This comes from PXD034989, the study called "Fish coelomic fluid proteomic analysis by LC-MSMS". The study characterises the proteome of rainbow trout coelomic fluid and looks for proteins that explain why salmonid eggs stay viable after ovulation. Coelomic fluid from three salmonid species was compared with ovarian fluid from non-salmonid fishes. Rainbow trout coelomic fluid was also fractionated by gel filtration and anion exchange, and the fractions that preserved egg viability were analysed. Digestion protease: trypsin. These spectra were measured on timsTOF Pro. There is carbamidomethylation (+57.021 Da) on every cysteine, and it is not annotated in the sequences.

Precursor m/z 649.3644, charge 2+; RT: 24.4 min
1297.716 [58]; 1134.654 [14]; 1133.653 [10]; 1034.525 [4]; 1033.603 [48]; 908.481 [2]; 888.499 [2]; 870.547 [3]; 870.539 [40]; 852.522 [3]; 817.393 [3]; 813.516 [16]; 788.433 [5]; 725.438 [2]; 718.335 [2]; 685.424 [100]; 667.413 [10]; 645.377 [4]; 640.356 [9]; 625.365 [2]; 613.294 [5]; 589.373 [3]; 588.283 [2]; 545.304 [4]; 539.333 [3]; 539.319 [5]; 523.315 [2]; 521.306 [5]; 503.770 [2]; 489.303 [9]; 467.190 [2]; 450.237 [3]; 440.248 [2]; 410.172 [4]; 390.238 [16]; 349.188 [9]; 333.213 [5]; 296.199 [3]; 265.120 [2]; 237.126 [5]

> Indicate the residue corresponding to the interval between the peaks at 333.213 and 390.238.
The separation is 57.025, consistent with glycine (G) at residue mass 57.021.

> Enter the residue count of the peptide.
The peptide is 12 residues long.

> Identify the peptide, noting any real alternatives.
- YTYGKPVVGSVK	99%

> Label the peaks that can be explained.
m/z 237.126: a2
m/z 265.120: b2
m/z 296.199: internal PVV
m/z 333.213: y3
m/z 349.188: internal YGK
m/z 390.238: y4
m/z 410.172: b3-H2O
m/z 440.248: internal PVVGS
m/z 450.237: internal TYGK
m/z 467.190: b4-H2O
m/z 489.303: y5
m/z 539.319: internal PVVGSV
m/z 613.294: b5
m/z 640.356: precursor-H2O^2
m/z 667.413: y7-H2O
m/z 685.424: y7
m/z 813.516: y8
m/z 852.522: y9-H2O
m/z 870.539: y9
m/z 908.481: b8
m/z 1033.603: y10
m/z 1034.525: b10-H2O
m/z 1134.654: y11
m/z 1297.716: precursor

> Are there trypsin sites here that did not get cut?
No site was missed.

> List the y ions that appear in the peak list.
y3, y4, y5, y7, y8, y9, y10 and y11.

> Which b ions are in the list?
b2, b5 and b8.